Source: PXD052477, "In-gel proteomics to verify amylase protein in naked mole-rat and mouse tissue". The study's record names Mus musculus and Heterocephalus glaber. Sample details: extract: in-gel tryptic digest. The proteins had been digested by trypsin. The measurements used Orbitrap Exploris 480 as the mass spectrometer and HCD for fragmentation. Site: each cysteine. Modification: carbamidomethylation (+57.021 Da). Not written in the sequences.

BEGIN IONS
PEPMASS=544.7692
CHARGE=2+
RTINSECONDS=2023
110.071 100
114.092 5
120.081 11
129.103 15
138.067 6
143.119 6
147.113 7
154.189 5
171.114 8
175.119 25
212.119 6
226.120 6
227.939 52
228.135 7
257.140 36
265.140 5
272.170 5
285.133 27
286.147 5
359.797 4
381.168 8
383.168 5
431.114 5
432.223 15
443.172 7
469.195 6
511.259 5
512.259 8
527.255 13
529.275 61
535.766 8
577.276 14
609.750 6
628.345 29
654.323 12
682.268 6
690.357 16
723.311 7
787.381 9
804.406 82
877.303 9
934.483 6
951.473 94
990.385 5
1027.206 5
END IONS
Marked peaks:
mz,ion
175.119,y1 +R
577.276,y4 +CLE
690.357,y5 +I
804.406,y6 +N
951.473,y7 +F
285.133,b2 +HF
512.259,b4 +NI
286.147,y2-H2O
787.381,y6-NH3
381.168,b3-H2O
257.140,a2
535.766,precursor-H2O(2+)
228.135,internal-NI
110.071,H immonium
120.081,F immonium
Best hit: HFNICLER
Estimated probability: 99%
Modified residues: only the fixed ones
Formula: C47H73N15O13S
Calculated mass: 1087.5233 Da
Precursor mass error: +0.5 ppm
Intensity explained: 58%
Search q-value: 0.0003
Precursor neutral mass: 1087.524 Da
Residues the ladder does not order: C5-E7